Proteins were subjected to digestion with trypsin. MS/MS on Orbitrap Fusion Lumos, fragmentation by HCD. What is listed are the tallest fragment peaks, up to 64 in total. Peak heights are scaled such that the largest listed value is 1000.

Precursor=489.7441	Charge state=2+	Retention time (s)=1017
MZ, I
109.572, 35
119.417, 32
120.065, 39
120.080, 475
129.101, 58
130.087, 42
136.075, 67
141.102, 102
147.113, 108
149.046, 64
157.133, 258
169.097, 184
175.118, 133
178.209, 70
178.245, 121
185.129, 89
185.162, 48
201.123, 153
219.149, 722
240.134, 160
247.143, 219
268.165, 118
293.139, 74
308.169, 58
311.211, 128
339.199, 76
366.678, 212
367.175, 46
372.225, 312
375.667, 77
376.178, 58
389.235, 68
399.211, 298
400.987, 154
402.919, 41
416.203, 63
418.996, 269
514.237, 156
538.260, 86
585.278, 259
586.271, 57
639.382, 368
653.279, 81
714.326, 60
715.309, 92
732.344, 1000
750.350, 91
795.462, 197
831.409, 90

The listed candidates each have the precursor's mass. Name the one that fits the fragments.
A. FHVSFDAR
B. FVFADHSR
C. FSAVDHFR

FVFADHSR, choice B. b and y ions that find a matching peak: 4 for A, 10 for B and 3 for C.

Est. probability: 0.99
Peak identities: F immonium = 120.080; y1+ = 175.118; a2+ = 219.149; b2+ = 247.143; y5++ = 293.139; y6++ = 366.678; y3+ = 399.211; y7++ = 416.203; y4+ = 514.237; y5+ = 585.278; y6-H2O+ = 714.326; y6-NH3+ = 715.309; y6+ = 732.344; y7+ = 831.409